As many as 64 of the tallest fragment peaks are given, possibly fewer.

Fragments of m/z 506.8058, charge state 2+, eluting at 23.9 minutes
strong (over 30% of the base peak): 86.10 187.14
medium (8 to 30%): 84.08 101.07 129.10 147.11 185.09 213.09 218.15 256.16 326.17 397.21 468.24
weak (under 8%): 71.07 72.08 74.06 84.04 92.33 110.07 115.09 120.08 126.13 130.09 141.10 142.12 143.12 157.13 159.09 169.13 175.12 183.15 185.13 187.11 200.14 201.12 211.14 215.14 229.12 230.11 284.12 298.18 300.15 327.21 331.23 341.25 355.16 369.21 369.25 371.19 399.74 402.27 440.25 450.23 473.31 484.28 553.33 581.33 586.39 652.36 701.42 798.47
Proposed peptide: TIPDLAALAK, 99%
Formula: C46H81N11O14
Calculated mass: 1011.5964 Da
Precursor mass error: +0.6 ppm
Explained intensity: 80%
Backbone bonds with an ion: 8 of 9
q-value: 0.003
Precursor neutral mass: 1011.597 Da
Peptide ends: one end was not made by the enzyme
Stretches of unproven order: T1-I2
Annotated peaks:
147.11 y1
218.15 y2
331.23 y3
402.27 y4
473.31 y5
586.39 y6
701.42 y7
798.47 y8
399.74 y8++
215.14 b2
129.10 y1-H2O
130.09 y1-NH3
200.14 y2-H2O
201.12 y2-NH3
74.06 a1
187.14 a2
157.13 int(LA-CO)
183.15 int(IP-CO)
185.09 int(PD-CO)
185.13 int(LA)
211.14 int(IP)
213.09 int(PD)
229.12 int(DL)
256.16 int(LAA)
300.15 int(DLA)
326.17 int(IPD)
369.25 int(LAAL)
371.19 int(DLAA)
397.21 int(PDLA)
468.24 int(PDLAA)
581.33 int(PDLAAL)
84.08 immonium K-NH3
86.10 immonium L/I

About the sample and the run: The digestion used trypsin. Method used for fragmentation: HCD.